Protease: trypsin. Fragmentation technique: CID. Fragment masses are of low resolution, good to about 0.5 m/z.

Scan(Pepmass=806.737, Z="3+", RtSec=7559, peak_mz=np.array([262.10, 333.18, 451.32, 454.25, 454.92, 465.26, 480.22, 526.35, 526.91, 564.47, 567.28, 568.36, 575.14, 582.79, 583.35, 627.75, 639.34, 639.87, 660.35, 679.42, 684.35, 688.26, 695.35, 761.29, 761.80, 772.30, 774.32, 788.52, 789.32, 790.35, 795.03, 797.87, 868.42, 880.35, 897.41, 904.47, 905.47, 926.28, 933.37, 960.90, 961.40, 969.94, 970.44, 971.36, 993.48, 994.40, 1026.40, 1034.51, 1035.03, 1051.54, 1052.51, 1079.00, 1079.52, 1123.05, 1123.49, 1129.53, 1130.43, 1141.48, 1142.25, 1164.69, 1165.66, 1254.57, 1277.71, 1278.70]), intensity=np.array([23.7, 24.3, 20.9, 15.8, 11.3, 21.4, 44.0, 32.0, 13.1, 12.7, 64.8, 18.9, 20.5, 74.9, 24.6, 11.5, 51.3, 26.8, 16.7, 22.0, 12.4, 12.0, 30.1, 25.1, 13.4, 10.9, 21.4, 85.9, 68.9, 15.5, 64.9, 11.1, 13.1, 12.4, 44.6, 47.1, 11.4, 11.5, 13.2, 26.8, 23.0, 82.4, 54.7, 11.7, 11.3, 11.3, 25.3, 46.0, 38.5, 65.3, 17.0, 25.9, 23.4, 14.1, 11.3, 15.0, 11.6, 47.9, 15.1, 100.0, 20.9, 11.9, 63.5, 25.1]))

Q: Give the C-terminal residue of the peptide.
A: R, that is, arginine.

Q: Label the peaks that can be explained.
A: 262.10 [y2], 333.18 [y3], 480.22 [y4], 567.28 [y5], 568.36 [y5+i], 627.75 [y11²⁺], 660.35 [b3], 684.35 [y12²⁺], 695.35 [y6], 761.29 [b10²⁺], 880.35 [y8-NH3 or y15²⁺], 897.41 [y8], 904.47 [b5], 905.47 [b5+i], 969.94 [b14²⁺], 1026.40 [y9], 1034.51 [b15-H2O²⁺], 1051.54 [b6], 1052.51 [b6+i], 1079.00 [b16²⁺], 1123.49 [y10-H2O], 1141.48 [y10], 1164.69 [b7], 1165.66 [b7+i], 1254.57 [y11], 1277.71 [b8], 1278.70 [b8+i]

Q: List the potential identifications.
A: (tmtpro)-LIEDEFIIDESDQSFASR
Probability: 99%

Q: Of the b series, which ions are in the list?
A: b3, b5, b6, b7, b8, b10, b14 and b16.